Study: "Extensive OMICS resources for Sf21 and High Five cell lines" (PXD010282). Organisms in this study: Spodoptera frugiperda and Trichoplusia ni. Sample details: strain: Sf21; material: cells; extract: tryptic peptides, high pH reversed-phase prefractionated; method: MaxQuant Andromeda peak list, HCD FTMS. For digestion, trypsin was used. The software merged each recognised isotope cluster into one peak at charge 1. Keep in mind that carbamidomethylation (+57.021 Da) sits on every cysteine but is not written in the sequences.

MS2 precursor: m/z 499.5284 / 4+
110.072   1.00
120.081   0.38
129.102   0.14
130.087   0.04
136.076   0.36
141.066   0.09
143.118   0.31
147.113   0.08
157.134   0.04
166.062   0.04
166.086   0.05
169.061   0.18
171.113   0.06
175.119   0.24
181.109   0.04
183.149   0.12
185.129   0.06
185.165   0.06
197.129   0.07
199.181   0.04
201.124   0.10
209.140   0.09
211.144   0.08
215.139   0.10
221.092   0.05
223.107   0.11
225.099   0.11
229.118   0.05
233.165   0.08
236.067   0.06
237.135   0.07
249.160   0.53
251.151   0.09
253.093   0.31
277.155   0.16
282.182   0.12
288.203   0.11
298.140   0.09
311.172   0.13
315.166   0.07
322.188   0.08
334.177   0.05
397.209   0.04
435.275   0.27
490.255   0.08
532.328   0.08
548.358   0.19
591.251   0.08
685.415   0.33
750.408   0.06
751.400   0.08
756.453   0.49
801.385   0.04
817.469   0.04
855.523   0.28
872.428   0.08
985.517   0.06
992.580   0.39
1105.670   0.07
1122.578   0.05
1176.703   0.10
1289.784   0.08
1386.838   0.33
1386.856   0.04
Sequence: EGGIDHPLALHVAHLFIR - firm, 99%
PTMs: none | Elemental formula: C92H143N27O23 | Calculated mass: 1994.0850 Da | Mass error: -0.3 ppm | Share of listed intensity explained: 70% | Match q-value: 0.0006 | Precursor neutral mass: 1994.084 Da | Stretches of unproven order: E1-H6
Assigned peaks:
| m/z | ion |
|---|---|
| 110.07 | immonium H |
| 756.45 | y6 |
| 992.58 | y8 |
| 120.08 | immonium F |
| 685.42 | y5 |
| 1386.84 | y12 |
| 143.12 | internal-GI-28 |
| 253.09 | internal-DH |
| 855.52 | y7 |
| 435.28 | y3 |
| 175.12 | y1 |
| 548.36 | y4 |
| 169.06 | b2-18 |
| 183.15 | internal-PL-28 |
| 282.18 | internal-PLA |
| 288.20 | y2 |
| 225.10 | internal-DH-28 |
| 201.12 | internal-ID-28 |
| 1176.70 | y10 |
| 251.15 | internal-LH |
| 209.14 | internal-HV-28 |
| 211.14 | internal-PL |
| 591.25 | b6-18 |
| 1289.78 | y11 |
| 532.33 | internal-PLALH |
| 872.43 | b9-18 |
| 322.19 | internal-ALH |
| 237.14 | internal-HV |
| 1105.67 | y9 |
| 985.52 | b10-18 |
| 171.11 | internal-GI |
| 185.13 | internal-LA |
| 1122.58 | b11-18 |
| 229.12 | internal-ID |
| 157.13 | internal-LA-28 |
| 801.39 | b8-18 |